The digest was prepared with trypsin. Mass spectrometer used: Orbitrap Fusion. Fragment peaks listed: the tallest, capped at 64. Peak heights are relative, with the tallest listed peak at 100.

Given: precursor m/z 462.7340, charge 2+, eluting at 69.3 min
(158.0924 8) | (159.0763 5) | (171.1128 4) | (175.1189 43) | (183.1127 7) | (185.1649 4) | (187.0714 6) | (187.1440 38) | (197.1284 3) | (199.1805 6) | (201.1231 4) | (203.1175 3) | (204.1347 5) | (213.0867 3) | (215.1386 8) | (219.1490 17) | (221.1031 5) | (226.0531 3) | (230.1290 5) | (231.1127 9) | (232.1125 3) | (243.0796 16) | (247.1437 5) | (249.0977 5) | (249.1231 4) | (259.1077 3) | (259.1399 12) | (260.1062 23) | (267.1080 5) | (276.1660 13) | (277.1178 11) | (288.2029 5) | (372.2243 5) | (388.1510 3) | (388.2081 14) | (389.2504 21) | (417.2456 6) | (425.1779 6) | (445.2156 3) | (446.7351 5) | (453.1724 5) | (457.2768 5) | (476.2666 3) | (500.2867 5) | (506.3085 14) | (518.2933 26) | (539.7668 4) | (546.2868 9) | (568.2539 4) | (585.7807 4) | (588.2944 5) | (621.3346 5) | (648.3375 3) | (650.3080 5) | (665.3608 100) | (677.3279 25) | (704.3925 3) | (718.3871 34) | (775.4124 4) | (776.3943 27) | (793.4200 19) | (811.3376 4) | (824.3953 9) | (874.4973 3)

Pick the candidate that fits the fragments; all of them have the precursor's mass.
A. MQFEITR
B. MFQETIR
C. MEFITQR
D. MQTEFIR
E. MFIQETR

Candidate A: MQFEITR.

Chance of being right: 0.99
Matched peaks: y1-NH3 at 158.0924; y1 at 175.1189; internal-IT-CO at 187.1440; internal-IT-H2O at 197.1284; internal-IT at 215.1386; a2 at 232.1125; b2-NH3 at 243.0796; internal-FE-CO at 249.1231; internal-FE-H2O at 259.1077; y2-NH3 at 259.1399; b2 at 260.1062; y2 at 276.1660; internal-FE at 277.1178; y3-NH3 at 372.2243; y6-H2O²⁺ at 388.2081; y3 at 389.2504; y4-H2O at 500.2867; y4 at 518.2933; y5-NH3 at 648.3375; y5 at 665.3608; y6-H2O at 775.4124; y6-NH3 at 776.3943; y6 at 793.4200